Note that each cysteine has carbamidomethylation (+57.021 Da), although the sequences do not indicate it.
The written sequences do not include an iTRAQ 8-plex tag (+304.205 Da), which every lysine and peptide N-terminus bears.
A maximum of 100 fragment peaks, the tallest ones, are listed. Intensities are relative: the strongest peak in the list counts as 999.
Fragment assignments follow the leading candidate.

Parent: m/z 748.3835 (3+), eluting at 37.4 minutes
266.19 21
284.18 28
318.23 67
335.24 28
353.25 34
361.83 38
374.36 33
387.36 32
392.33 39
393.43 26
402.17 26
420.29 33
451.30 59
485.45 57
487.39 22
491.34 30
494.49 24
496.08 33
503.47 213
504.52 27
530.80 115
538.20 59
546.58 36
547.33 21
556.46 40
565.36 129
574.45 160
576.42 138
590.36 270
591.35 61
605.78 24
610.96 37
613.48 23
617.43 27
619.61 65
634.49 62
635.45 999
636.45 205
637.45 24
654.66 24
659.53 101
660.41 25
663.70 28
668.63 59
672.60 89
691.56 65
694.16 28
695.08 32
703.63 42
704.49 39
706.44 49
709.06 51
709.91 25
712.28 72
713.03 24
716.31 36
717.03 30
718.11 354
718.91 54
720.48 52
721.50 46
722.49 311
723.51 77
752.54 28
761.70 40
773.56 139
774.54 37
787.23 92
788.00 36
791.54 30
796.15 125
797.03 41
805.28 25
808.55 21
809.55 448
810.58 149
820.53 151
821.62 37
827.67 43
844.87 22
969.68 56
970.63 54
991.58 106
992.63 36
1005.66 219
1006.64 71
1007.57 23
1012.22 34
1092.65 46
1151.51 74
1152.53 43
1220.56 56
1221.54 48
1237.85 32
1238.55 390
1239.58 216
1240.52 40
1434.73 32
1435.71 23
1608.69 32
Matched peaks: 635.45 (y3); 809.55 (y5); 1238.55 (b9); 718.11 (b11^2); 722.49 (y4); 590.36 (b3); 1005.66 (y7); 1239.58 (b9+i); 503.47 (y7^2); 636.45 (y3+i); 820.53 (b5); 810.58 (y5+i); 576.42 (b8^2); 796.15 (b13-18^2); 991.58 (b7); 659.53 (b10-18^2); 723.51 (y4+i); 1151.51 (b8); 1006.64 (y7+i); 691.56 (b4); 591.35 (b3+i); 451.30 (y1); 1220.56 (b9-18); 1221.54 (b9-18+i); 1092.65 (y8); 1152.53 (b8+i); 392.33 (a1); 821.62 (b5+i); 992.63 (b7+i); 420.29 (b1); 1434.73 (b11); 491.34 (b2); 791.54 (y5-18); 617.43 (y3-18); 1435.71 (b11+i)
First choice: DAVTEGNCSPVSSPSK
Confidence: 0.99
Modified residues: only the fixed ones; Calculated mass: 2242.1361 Da; Share of listed intensity explained: 65%; Neutral mass: 2242.129 Da; Residues whose order the peaks leave open: G6-N7, P10-V11, P14-S15

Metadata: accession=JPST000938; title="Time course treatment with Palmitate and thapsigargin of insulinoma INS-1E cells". This sample is of Rattus rattus origin. Recorded for this sample: material: INS-1E insulinoma cells; strain: INS-1E. Peptides were generated by digestion with trypsin. Instrument and fragmentation method: LTQ Orbitrap Velos, CID. Low-resolution MS/MS; allow 0.5 m/z on fragment masses.